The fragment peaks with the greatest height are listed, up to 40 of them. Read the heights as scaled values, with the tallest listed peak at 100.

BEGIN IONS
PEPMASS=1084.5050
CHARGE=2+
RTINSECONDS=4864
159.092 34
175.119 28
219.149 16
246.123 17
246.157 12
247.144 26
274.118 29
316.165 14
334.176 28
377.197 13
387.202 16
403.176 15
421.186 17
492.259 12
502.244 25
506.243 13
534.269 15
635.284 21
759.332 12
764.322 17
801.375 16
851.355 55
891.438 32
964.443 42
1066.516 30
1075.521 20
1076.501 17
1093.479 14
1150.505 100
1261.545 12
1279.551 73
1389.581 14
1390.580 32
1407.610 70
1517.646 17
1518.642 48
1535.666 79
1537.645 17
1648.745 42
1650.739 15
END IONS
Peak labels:
y1 175.119
y2 246.157
y3 377.197
y4 506.243
y5 635.284
y6 764.322
y7 851.355
y8 964.443
y9 1093.479
y10 1150.505
y11 1279.551
y12 1407.610
y13 1535.666
y14 1648.745
b2 247.144
b3 334.176
b9 1075.521
y11-H2O 1261.545
y12-H2O 1389.581
y12-NH3 1390.580
y13-H2O 1517.646
y13-NH3 1518.642
y13-H2O(2+) 759.332
b3-H2O 316.165
b4-H2O 502.244
a2 219.149
int SW-CO 246.123
int SW 274.118
int SWL 387.202
int FSW-H2O 403.176
int FSW 421.186
int FSWL 534.269
W immonium 159.092
Top candidate: VFSWLQQEGELSEEEMAR
Certainty: firm
Mods: none
Precursor error: +2.9 ppm
Intensity explained: 88%
Bond coverage: 16 of 17
Observed mass: 2166.995 Da
Order not shown by the fragments: V1-F2

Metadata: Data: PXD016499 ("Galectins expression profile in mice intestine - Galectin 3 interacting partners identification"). Taxon: Mus musculus. The sample was digested using trypsin. Fragmentation by HCD.